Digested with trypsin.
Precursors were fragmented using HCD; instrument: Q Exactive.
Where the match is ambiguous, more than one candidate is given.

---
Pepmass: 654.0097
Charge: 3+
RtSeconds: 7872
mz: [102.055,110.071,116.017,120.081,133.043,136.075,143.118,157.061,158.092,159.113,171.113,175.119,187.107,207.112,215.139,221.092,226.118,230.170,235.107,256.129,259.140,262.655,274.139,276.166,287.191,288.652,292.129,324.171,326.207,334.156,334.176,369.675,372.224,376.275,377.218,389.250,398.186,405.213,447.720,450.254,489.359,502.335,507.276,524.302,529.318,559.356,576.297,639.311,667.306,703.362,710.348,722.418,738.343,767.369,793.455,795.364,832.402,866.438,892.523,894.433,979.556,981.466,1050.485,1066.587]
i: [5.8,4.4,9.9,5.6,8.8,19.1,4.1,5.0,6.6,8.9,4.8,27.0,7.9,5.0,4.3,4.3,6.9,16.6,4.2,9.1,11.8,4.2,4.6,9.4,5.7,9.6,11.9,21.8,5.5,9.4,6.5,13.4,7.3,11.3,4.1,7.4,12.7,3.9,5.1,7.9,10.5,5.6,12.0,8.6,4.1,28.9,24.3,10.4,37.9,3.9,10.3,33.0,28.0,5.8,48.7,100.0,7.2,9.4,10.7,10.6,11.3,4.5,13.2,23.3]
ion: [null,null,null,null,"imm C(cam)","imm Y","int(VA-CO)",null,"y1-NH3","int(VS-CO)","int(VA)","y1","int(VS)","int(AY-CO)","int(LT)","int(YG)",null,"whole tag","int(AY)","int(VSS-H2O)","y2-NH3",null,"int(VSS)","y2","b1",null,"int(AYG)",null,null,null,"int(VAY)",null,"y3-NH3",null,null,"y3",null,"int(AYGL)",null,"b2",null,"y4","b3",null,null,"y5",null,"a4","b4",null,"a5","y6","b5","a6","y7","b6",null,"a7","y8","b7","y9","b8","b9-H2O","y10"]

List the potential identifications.
- [+229.1629]-GYGC[+57.0215]AGVSSVAYGLLTR - 99%